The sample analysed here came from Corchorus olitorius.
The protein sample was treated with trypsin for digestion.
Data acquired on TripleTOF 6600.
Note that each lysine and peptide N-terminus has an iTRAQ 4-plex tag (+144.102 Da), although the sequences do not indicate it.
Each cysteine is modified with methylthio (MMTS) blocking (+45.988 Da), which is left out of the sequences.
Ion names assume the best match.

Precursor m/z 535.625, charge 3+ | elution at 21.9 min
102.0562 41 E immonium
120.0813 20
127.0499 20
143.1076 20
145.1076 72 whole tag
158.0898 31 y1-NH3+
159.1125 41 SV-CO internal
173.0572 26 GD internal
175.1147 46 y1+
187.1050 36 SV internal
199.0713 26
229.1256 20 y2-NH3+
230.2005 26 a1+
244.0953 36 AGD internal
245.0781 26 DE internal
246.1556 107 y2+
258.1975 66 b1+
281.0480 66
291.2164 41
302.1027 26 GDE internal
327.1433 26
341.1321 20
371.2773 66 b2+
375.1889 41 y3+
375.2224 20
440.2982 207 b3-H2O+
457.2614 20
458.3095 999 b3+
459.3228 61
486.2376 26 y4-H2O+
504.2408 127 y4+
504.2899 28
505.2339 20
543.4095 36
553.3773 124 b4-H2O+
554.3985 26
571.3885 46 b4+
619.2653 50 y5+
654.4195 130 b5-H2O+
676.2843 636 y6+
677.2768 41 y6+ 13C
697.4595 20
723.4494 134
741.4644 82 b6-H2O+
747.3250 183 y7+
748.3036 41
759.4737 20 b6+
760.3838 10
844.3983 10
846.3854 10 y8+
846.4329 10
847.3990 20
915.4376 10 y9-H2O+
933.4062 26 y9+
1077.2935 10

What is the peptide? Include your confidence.
LLSITSVAGDEEAR [firm, 99%]

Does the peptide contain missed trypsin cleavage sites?
Missed cleavages: none.

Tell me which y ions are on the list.
y1, y2, y3, y4, y5, y6, y7, y8 and y9.

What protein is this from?
Proteinase inhibitor I3, Kunitz legume (COLO4_17376, A0A1R3JCZ4), residues 172 to 185.

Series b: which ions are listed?
b1, b2, b3, b4 and b6.